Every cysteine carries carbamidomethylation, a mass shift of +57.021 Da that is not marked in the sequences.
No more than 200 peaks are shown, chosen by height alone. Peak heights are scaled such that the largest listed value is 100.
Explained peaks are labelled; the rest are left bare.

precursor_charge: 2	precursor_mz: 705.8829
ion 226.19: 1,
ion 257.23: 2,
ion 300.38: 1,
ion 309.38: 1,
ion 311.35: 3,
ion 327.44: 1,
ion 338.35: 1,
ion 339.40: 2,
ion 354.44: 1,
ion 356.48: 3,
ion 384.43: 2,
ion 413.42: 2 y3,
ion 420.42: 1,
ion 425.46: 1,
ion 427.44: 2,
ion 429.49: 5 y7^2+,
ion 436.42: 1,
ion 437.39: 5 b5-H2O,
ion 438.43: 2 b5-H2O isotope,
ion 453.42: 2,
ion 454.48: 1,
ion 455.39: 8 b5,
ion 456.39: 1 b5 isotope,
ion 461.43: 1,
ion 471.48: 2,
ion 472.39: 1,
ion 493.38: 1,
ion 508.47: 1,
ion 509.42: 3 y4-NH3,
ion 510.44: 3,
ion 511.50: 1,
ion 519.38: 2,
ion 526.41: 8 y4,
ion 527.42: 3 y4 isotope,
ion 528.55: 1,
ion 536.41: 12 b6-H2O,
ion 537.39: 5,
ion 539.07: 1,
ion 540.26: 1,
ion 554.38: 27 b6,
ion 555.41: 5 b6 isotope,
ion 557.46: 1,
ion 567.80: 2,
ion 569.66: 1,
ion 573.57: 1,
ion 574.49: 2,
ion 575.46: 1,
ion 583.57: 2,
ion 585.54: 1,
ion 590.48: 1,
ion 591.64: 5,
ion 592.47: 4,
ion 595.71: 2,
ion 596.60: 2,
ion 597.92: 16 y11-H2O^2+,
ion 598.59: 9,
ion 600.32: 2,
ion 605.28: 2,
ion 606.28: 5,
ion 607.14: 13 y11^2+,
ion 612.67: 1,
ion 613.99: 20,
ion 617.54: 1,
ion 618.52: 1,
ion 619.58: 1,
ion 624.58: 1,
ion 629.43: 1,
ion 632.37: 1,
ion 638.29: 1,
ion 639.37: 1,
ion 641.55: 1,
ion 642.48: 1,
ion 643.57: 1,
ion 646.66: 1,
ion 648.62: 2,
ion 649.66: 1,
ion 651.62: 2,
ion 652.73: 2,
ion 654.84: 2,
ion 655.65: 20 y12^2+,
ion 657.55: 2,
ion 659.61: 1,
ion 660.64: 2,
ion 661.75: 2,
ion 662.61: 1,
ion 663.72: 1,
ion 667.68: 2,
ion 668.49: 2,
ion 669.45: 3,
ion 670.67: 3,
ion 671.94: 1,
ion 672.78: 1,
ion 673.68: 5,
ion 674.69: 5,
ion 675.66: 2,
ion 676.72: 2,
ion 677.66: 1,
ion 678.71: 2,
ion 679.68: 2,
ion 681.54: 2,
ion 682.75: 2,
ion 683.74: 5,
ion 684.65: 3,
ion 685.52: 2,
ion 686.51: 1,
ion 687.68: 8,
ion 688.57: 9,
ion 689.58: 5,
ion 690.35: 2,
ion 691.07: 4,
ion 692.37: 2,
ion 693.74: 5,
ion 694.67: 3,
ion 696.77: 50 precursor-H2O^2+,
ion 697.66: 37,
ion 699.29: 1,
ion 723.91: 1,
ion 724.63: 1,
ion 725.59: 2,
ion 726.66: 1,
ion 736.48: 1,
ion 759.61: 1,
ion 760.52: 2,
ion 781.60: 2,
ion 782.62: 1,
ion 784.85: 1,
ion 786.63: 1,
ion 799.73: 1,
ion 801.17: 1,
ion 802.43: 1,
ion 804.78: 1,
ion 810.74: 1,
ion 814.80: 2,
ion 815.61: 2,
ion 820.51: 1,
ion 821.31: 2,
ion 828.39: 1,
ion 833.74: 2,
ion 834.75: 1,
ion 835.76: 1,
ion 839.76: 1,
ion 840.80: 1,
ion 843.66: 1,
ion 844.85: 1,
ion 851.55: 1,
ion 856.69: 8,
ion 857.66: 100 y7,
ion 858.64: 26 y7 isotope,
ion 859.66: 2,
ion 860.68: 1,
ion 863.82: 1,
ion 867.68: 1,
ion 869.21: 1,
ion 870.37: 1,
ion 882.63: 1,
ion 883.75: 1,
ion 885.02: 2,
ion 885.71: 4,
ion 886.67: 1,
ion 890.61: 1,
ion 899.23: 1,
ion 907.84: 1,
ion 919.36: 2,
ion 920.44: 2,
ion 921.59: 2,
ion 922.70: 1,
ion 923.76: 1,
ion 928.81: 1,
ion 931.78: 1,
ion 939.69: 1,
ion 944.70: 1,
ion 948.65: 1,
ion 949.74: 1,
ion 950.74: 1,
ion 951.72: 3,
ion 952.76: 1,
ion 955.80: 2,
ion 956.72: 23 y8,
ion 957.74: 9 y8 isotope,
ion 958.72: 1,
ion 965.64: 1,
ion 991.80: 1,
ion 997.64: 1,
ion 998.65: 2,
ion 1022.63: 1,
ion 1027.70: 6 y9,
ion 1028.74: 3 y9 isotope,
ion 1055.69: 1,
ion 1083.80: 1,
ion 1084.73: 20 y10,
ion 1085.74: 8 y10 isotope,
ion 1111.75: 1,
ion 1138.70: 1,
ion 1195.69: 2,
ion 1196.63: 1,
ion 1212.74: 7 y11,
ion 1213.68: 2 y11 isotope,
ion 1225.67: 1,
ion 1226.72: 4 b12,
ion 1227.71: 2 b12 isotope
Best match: TPQGAVPAYLLDR(+10), confident
Error: -2.1 ppm | Intensity explained: 52% | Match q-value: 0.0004 | Protein: Ribosome biogenesis protein NSA2 homolog (NSA2, O95478) | Organism: Homo sapiens | Observed mass: 1409.751 Da

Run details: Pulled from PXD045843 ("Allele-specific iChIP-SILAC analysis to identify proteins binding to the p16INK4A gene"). Source organism: Homo sapiens. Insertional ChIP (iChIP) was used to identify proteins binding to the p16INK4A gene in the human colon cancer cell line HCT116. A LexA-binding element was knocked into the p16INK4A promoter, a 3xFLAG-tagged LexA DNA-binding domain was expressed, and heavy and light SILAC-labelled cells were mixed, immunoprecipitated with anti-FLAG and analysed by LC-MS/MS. Sample details: strain: HCT116; material: cells; treatment: anti-FLAG immunoprecipitation (iChIP of p16INK4A locus). The proteins were cleaved with trypsin. Instrument: LTQ Orbitrap Velos (fragmentation by CID). MS2 resolution: low (0.5 m/z tolerance).